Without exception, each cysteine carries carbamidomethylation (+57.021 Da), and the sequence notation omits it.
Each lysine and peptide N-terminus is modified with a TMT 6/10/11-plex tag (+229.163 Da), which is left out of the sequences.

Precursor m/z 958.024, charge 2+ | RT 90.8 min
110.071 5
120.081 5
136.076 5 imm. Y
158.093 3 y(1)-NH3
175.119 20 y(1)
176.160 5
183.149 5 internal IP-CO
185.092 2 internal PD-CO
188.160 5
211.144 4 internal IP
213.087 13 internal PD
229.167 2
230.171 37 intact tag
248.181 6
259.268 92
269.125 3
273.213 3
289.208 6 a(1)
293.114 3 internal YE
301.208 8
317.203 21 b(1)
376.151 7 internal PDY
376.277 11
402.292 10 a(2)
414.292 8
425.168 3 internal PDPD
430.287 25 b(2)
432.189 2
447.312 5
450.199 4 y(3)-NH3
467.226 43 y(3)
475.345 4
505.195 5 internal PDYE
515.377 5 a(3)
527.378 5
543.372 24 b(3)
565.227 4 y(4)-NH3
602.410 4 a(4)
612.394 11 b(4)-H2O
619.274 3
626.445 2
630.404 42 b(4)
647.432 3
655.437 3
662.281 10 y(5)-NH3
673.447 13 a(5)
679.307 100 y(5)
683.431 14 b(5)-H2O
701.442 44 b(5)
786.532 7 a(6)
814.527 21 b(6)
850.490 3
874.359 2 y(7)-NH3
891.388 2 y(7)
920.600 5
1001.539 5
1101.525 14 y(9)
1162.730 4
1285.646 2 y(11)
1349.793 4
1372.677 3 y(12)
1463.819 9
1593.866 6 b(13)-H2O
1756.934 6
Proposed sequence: SLLSAIPLPDPDYER
Probability correct: 99%
Molecular formula: C84[13C]4H140N19[15N]O27; Theoretical neutral mass: 1914.0301 Da; Cleavages seen: 10 of 14; Protein match: Oligopeptide transport ATP-binding protein OppF (oppF, P24137); Taxon: Bacillus subtilis; Order not fixed by the main ion series: P7-L8, P9-D10, P11-D12, Y13-E14

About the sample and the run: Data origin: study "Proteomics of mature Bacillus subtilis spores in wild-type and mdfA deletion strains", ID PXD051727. The sample under study is from Bacillus subtilis PY79. The sample: strain: PY79; material: mature spores; extract: high pH reversed-phase peptide fraction; fraction: 4. Digestion of the proteins employed trypsin. Which instrument? Orbitrap Fusion.